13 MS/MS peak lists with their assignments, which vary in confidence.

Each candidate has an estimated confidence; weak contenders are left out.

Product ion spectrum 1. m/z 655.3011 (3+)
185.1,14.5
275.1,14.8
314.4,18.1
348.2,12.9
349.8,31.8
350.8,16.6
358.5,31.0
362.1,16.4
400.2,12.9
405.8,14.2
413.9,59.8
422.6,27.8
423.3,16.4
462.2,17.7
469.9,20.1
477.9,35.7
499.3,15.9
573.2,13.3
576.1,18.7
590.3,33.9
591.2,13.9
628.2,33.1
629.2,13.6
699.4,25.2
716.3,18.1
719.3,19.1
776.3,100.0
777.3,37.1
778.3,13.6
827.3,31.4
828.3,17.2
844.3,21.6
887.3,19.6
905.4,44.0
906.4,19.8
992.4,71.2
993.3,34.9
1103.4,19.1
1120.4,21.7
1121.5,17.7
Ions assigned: 185.1 (y1) | 348.2 (y2) | 462.2 (y3) | 590.3 (y4) | 719.3 (y5) | 776.3 (y6) | 905.4 (y7) | 992.4 (y8) | 1120.4 (y9) | 716.3 (b6) | 358.5 (b6(2+)) | 844.3 (b7) | 422.6 (b7(2+)) | 573.2 (y4-NH3) | 887.3 (y7-H2O) | 1103.4 (y9-NH3) | 362.1 (b3-NH3) | 499.3 (b4-NH3) | 628.2 (b5-NH3) | 699.4 (b6-NH3) | 827.3 (b7-NH3) | 477.9 (b8-H2O(2+)) | 591.2 (y4 M+1) | 629.2 (b5-NH3 M+1) | 777.3 (y6 M+1) | 828.3 (b7-NH3 M+1) | 906.4 (y7 M+1) | 993.3 (y8 M+1) | 1121.5 (y9 M+1)
Interpretation: QLHHEAQQSEGEQNYR[+10.0083]
Probability: 99%
Chemical formula: C74[13C]6H120N24[15N]4O30; Calculated mass: 1962.8808 Da; Mass error: +0.3 ppm; Share of listed intensity explained: 77%; Bond coverage: 10 of 15; Protein: Mismatch repair endonuclease PMS2 (PMS2, P54278); Species: Homo sapiens

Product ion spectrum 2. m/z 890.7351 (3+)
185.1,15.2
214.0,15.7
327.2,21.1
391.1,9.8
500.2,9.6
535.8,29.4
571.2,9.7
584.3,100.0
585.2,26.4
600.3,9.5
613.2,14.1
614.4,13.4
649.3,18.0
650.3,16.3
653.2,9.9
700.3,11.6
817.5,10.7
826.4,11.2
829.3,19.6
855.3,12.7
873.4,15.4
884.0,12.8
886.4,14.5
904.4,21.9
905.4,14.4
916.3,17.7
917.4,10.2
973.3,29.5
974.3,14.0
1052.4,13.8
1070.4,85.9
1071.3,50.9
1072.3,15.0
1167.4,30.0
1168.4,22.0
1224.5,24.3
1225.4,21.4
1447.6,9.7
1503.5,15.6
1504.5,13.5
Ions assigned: 185.1 (y1) | 327.2 (y3) | 571.2 (y5) | 700.3 (y6) | 829.3 (y7) | 916.3 (y8) | 973.3 (y9) | 1070.4 (y10) | 535.8 (y10(2+)) | 1167.4 (y11) | 584.3 (y11(2+)) | 1224.5 (y12) | 613.2 (y12(2+)) | 884.0 (y18(2+)) | 214.0 (b3) | 649.3 (b8) | 817.5 (b10) | 904.4 (b11) | 1503.5 (b18) | 1052.4 (y10-H2O) | 826.4 (y17-H2O(2+)) | 886.4 (b11-H2O) | 905.4 (b11 M+1) | 917.4 (y8 M+1) | 974.3 (y9 M+1) | 1071.3 (y10 M+1) | 1168.4 (y11 M+1) | 1225.4 (y12 M+1) | 1504.5 (b18 M+1)
Interpretation: AAAAGLGHPASPGGSEDGPPGSEEEDAAR[+10.0083]
Probability: 99%
Chemical formula: C102[13C]6H166N30[15N]4O45; Calculated mass: 2669.1829 Da; Mass error: +0.2 ppm; Share of listed intensity explained: 82%; Bond coverage: 14 of 28; Protein: AT-rich interactive domain-containing protein 3A (ARID3A, Q99856); Species: Homo sapiens

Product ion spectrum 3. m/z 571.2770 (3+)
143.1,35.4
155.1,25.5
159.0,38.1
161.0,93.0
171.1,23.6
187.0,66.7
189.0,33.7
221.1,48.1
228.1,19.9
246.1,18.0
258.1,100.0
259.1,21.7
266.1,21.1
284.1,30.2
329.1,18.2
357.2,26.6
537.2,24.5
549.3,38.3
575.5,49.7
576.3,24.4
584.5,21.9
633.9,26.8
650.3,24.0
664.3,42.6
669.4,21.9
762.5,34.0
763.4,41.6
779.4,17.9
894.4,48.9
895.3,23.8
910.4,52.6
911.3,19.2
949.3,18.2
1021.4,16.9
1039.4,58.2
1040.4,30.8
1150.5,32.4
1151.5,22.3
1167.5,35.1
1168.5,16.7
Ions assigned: 155.1 (y1) | 284.1 (y2) | 549.3 (y4) | 664.3 (y5) | 763.4 (y6) | 910.4 (y7) | 1039.4 (y8) | 1167.5 (y9) | 584.5 (y9(2+)) | 633.9 (y10(2+)) | 669.4 (y11(2+)) | 762.5 (y13(2+)) | 189.0 (b2) | 246.1 (b3) | 949.3 (b9) | 650.3 (b12(2+)) | 779.4 (b14(2+)) | 266.1 (y2-H2O) | 171.1 (b2-H2O) | 228.1 (b3-H2O) | 357.2 (b4-H2O) | 161.0 (a2) | 911.3 (y7 M+1) | 1040.4 (y8 M+1) | 1168.5 (y9 M+1)
Interpretation: GMGEAVQEFVDK[+8.0142]EEK[+8.0142]
Probability: 99%
Chemical formula: C60[13C]12H114N14[15N]4O27S; Calculated mass: 1710.8105 Da; Mass error: -0.8 ppm; Share of listed intensity explained: 58%; Bond coverage: 13 of 14; Protein: Double-strand break repair protein MRE11 (MRE11, P49959); Species: Homo sapiens

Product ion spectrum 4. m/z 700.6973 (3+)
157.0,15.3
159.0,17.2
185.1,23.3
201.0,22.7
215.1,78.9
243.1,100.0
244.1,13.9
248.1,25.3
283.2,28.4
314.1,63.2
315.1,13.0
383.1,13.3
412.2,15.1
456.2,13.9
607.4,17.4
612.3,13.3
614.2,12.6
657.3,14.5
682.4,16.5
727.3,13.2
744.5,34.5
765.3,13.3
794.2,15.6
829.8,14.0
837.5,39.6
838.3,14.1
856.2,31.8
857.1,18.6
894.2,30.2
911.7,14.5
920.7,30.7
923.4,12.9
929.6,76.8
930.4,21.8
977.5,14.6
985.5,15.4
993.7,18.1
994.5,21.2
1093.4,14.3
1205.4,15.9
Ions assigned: 283.2 (y2) | 412.2 (y3) | 612.3 (y5) | 727.3 (y6) | 856.2 (y7) | 1093.4 (y9) | 744.5 (y12(2+)) | 794.2 (y13(2+)) | 837.5 (y14(2+)) | 894.2 (y15(2+)) | 929.6 (y16(2+)) | 243.1 (b2) | 314.1 (b3) | 977.5 (b17(2+)) | 838.3 (y7-H2O) | 920.7 (y16-H2O(2+)) | 215.1 (a2) | 857.1 (y7 M+1)
Interpretation: LEALSVK[+8.0142]EETK[+8.0142]EDAEEK[+8.0142]Q
Probability: 99%
Chemical formula: C69[13C]18H146N16[15N]6O36; Calculated mass: 2099.0696 Da; Mass error: +0.2 ppm; Share of listed intensity explained: 63%; Bond coverage: 12 of 17; Protein: Ran-specific GTPase-activating protein (RANBP1, P43487); Species: Homo sapiens

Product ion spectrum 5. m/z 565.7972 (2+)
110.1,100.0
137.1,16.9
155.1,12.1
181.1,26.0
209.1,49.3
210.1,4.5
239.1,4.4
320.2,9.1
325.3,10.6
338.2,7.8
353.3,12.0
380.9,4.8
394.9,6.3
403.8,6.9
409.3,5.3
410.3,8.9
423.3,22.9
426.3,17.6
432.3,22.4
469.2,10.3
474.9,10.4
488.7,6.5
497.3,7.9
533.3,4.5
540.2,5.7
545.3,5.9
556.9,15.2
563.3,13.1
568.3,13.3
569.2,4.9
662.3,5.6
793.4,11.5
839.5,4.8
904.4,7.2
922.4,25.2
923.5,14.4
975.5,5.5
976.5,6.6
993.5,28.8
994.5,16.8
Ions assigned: 155.1 (y1) | 325.3 (y3) | 426.3 (y4) | 563.3 (y5) | 662.3 (y6) | 793.4 (y7) | 922.4 (y8) | 993.5 (y9) | 497.3 (y9(2+)) | 209.1 (b2) | 338.2 (b3) | 469.2 (b4) | 568.3 (b5) | 353.3 (b6(2+)) | 403.8 (b7(2+)) | 432.3 (b8(2+)) | 137.1 (y1-H2O) | 409.3 (y4-NH3) | 545.3 (y5-H2O) | 904.4 (y8-H2O) | 975.5 (y9-H2O) | 320.2 (b3-H2O) | 181.1 (a2) | 540.2 (a5) | 556.9 (parent-H2O(2+)) | 569.2 (b5 M+1) | 923.5 (y8 M+1) | 994.5 (y9 M+1)
Interpretation: HAEMVHTGLK[+8.0142]
Probability: 99%
Chemical formula: C42[13C]6H79N13[15N]2O14S; Calculated mass: 1129.5794 Da; Mass error: +0.4 ppm; Share of listed intensity explained: 68%; Bond coverage: 9 of 9; Protein: Adenylyl cyclase-associated protein 1 (CAP1, Q01518); Species: Homo sapiens

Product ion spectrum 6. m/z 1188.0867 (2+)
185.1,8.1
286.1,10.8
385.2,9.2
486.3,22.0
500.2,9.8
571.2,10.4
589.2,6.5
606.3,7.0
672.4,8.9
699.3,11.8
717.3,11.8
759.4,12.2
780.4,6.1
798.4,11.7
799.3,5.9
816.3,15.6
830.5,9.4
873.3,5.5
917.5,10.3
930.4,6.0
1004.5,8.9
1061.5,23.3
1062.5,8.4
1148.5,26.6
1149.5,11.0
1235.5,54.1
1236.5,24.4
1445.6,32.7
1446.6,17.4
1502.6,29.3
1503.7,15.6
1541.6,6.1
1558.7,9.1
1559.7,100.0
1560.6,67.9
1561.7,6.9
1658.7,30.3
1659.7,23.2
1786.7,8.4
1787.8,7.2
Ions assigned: 185.1 (y1) | 286.1 (y2) | 385.2 (y3) | 486.3 (y4) | 672.4 (y6) | 759.4 (y7) | 830.5 (y8) | 917.5 (y9) | 1004.5 (y10) | 1061.5 (y11) | 1148.5 (y12) | 1235.5 (y13) | 1445.6 (y15) | 1502.6 (y16) | 1559.7 (y17) | 780.4 (y17(2+)) | 1658.7 (y18) | 1786.7 (y19) | 589.2 (b8) | 717.3 (b9) | 816.3 (b10) | 873.3 (b11) | 930.4 (b12) | 1541.6 (y17-H2O) | 500.2 (b7-H2O) | 571.2 (b8-H2O) | 699.3 (b9-H2O) | 798.4 (b10-H2O) | 1062.5 (y11 M+1) | 1149.5 (y12 M+1) | 1236.5 (y13 M+1) | 1446.6 (y15 M+1) | 1503.7 (y16 M+1) | 1560.6 (y17 M+1) | 1659.7 (y18 M+1) | 1787.8 (y19 M+1)
Interpretation: ASASGSGAQVGGPISSGSSASSVTVTR[+10.0083]
Probability: 99%
Chemical formula: C88[13C]6H161N27[15N]4O40; Calculated mass: 2374.1600 Da; Mass error: -0.5 ppm; Share of listed intensity explained: 96%; Bond coverage: 17 of 26; Protein: Prelamin-A/C (LMNA, P02545); Species: Homo sapiens

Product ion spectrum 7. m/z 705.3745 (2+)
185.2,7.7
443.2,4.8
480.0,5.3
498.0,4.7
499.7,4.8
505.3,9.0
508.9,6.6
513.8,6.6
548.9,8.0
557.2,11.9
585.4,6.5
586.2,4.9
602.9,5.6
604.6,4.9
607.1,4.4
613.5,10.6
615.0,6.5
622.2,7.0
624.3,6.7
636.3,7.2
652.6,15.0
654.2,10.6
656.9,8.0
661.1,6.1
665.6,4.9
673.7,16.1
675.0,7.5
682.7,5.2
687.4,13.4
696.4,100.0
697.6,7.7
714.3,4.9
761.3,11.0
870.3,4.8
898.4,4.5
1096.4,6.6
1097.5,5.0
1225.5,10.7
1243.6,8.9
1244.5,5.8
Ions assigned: 185.2 (y1) | 443.2 (y7(2+)) | 1096.4 (y10) | 548.9 (y10(2+)) | 1243.6 (y11) | 622.2 (y11(2+)) | 624.3 (b6) | 761.3 (b7) | 898.4 (b8) | 513.8 (b9(2+)) | 1097.5 (b10) | 1225.5 (b11) | 870.3 (a8) | 696.4 (parent-H2O(2+)) | 1244.5 (y11 M+1)
Interpretation: R[+10.0083]FGGPVHHQAQR[+10.0083]
Probability: 99%
Chemical formula: C48[13C]12H92N16[15N]8O15; Calculated mass: 1408.7339 Da; Mass error: +0.4 ppm; Share of listed intensity explained: 51%; Bond coverage: 9 of 11; Protein: ELAV-like protein 1 (ELAVL1, Q15717); Species: Homo sapiens

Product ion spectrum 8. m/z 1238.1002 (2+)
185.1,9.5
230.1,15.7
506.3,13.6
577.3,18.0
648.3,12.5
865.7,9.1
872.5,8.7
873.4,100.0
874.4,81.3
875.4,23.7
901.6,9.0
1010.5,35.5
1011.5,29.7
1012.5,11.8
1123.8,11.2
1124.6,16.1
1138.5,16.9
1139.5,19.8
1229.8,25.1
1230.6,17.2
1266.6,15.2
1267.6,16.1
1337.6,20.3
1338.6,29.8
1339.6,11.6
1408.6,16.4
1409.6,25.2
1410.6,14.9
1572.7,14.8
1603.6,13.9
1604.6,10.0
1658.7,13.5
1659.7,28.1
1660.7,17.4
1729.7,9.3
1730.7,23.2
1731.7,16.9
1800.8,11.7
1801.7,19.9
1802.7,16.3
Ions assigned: 185.1 (y1) | 506.3 (y4) | 577.3 (y5) | 648.3 (y6) | 873.4 (y8) | 1010.5 (y9) | 1266.6 (y11) | 1408.6 (y13) | 1658.7 (y15) | 1729.7 (y16) | 865.7 (y16(2+)) | 1800.8 (y17) | 1123.8 (y22(2+)) | 230.1 (b2) | 1138.5 (y10 or b12) | 1337.6 (b14 or y12)
Interpretation: TQSSASLAASYAAQQHPQAAASYR[+10.0083]
Probability: 99%
Chemical formula: C98[13C]6H161N29[15N]4O37; Calculated mass: 2474.1814 Da; Mass error: +1.8 ppm; Share of listed intensity explained: 40%; Bond coverage: 12 of 23; Protein: RNA-binding protein 14 (RBM14, Q96PK6); Species: Homo sapiens

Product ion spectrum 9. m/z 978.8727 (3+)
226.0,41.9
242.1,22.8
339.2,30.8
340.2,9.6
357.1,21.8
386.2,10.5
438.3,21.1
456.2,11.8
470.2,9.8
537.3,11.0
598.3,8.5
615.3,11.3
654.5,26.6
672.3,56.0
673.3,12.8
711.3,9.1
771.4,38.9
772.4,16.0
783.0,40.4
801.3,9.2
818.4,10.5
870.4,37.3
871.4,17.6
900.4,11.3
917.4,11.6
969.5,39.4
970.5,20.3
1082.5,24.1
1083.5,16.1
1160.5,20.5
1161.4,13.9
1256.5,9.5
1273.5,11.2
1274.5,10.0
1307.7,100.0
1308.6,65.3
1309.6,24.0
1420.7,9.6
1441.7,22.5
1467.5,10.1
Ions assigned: 386.2 (y4) | 615.3 (y6) | 672.3 (y7) | 771.4 (y8) | 870.4 (y9) | 969.5 (y10) | 1307.7 (y13) | 654.5 (y13(2+)) | 1420.7 (y14) | 711.3 (y14(2+)) | 242.1 (b2) | 357.1 (b3) | 456.2 (b4) | 818.4 (b7) | 917.4 (b8) | 1160.5 (b11) | 1273.5 (b12) | 598.3 (y6-NH3) | 339.2 (b3-H2O) | 438.3 (b4-H2O) | 801.3 (b7-NH3) | 900.4 (b8-NH3) | 1256.5 (b12-NH3) | 1082.5 (y11 or b20(2+)) | 673.3 (y7 M+1) | 772.4 (y8 M+1) | 871.4 (y9 M+1) | 970.5 (y10 M+1) | 1161.4 (b11 M+1) | 1274.5 (b12 M+1) | 1308.6 (y13 M+1)
Interpretation: LQDVFNTVGADIIQLPQIVVVGTQSSGK[+8.0142]
Probability: 99%
Chemical formula: C124[13C]6H216N32[15N]2O42; Calculated mass: 2933.5953 Da; Mass error: +0.3 ppm; Share of listed intensity explained: 80%; Bond coverage: 15 of 27; Protein: Dynamin-1-like protein (DNM1L, O00429); Species: Homo sapiens

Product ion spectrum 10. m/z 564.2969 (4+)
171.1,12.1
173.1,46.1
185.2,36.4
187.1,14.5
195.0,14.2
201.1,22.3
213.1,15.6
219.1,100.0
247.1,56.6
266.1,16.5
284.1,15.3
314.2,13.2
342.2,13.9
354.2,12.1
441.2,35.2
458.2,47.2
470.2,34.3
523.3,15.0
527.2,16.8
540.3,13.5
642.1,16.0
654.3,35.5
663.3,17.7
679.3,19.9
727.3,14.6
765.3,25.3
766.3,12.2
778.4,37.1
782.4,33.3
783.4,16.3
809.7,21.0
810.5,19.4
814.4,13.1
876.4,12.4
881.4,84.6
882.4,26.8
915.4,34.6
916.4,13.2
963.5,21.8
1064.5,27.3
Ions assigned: none made
Interpretation: no confident match

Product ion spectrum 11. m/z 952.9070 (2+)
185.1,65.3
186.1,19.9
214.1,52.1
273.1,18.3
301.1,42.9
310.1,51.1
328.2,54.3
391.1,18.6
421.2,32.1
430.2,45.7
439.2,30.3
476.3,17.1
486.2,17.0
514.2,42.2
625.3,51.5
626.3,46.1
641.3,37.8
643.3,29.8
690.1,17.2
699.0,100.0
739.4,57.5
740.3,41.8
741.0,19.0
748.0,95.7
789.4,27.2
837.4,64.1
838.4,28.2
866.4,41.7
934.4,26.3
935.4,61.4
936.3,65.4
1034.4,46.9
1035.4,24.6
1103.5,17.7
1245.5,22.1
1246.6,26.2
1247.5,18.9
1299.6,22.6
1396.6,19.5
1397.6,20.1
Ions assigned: 185.1 (y1) | 641.3 (y5) | 866.4 (y7) | 1034.4 (y9) | 1397.6 (y12) | 748.0 (y13(2+)) | 1103.5 (y10-H3PO4) | 1299.6 (y12-H3PO4) | 1396.6 (y13-H3PO4) | 699.0 (y13-H3PO4(2+)) | 789.4 (y14-H3PO4(2+)) | 1246.6 (b11-H2O) | 1035.4 (y9 M+1)
Interpretation: TQT[+79.9663]PPVS[+79.9663]PAPQPTEER[+10.0083]
Probability: 75%
Could also be: T[+79.9663]QTPPVS[+79.9663]PAPQPTEER[+10.0083] (20%)
Protein: Src substrate cortactin (CTTN, Q14247); Species: Homo sapiens

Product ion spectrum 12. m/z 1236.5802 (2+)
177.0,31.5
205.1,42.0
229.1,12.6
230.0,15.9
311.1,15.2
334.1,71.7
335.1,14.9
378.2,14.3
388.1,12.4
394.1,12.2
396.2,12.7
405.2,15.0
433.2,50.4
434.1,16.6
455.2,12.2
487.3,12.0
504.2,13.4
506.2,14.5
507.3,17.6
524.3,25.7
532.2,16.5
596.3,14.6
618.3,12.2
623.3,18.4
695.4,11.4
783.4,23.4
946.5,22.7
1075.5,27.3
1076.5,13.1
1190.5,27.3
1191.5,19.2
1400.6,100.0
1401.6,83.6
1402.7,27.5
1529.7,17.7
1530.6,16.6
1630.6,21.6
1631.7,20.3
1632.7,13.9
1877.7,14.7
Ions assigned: 396.2 (y3) | 524.3 (y4) | 623.3 (y5) | 783.4 (y6) | 946.5 (y7) | 1075.5 (y8) | 1190.5 (y9) | 1400.6 (y11) | 1529.7 (y12) | 1630.6 (y13) | 205.1 (b2) | 334.1 (b3) | 433.2 (b4) | 532.2 (b5) | 695.4 (b6) | 378.2 (y3-H2O) | 506.2 (y4-H2O) | 507.3 (y4-NH3) | 177.0 (a2) | 405.2 (a4) | 504.2 (a5) | 434.1 (b4 M+1) | 1076.5 (y8 M+1) | 1191.5 (y9 M+1) | 1401.6 (y11 M+1) | 1530.6 (y12 M+1) | 1631.7 (y13 M+1)
Interpretation: GFEVVYM[+15.9949]TEPIDEYC[+57.0215]VQQLK[+8.0142]
Probability: 99%
Chemical formula: C104[13C]6H166N22[15N]2O36S2; Calculated mass: 2471.1480 Da; Mass error: -0.9 ppm; Share of listed intensity explained: 80%; Bond coverage: 15 of 19

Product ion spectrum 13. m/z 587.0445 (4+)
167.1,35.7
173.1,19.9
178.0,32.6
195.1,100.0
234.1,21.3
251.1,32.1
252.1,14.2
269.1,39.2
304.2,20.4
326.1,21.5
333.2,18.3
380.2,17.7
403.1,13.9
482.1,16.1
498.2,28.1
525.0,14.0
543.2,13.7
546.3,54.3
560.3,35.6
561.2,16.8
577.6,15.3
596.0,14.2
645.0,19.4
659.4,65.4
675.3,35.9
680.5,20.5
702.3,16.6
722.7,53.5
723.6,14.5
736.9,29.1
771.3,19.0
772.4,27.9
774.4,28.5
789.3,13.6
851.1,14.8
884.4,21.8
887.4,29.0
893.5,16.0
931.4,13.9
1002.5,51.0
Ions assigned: 269.1 (y2) | 560.3 (y4) | 675.3 (y5) | 774.4 (y6) | 722.7 (y12(2+)) | 482.1 (y12(3+)) | 851.1 (y15(2+)) | 195.1 (b2) | 326.1 (b3) | 498.2 (b5) | 702.3 (b7) | 789.3 (b8) | 680.5 (b13(2+)) | 736.9 (b14(2+)) | 893.5 (b17(2+)) | 596.0 (b17(3+)) | 251.1 (y2-H2O) | 380.2 (y3-NH3) | 543.2 (y4-NH3) | 771.3 (b8-H2O) | 167.1 (a2) | 884.4 (b17-H2O(2+) or b9-H2O) | 561.2 (y4 M+1)
Interpretation: GHMGDFGSIHR[+10.0083]PGIVVDYQNK[+8.0142]
Probability: 99%
Chemical formula: C90[13C]12H155N25[15N]6O30S; Calculated mass: 2344.1502 Da; Mass error: -0.5 ppm; Share of listed intensity explained: 59%; Bond coverage: 13 of 20; Protein: DBIRD complex subunit ZNF326 (ZNF326, Q5BKZ1); Species: Homo sapiens

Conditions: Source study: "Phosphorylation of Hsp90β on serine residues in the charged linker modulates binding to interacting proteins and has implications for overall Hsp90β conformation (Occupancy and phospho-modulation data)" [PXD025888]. Sampled organism(s): Homo sapiens. Source instrument: Orbitrap Fusion. MS2 resolution: low (0.5 m/z tolerance).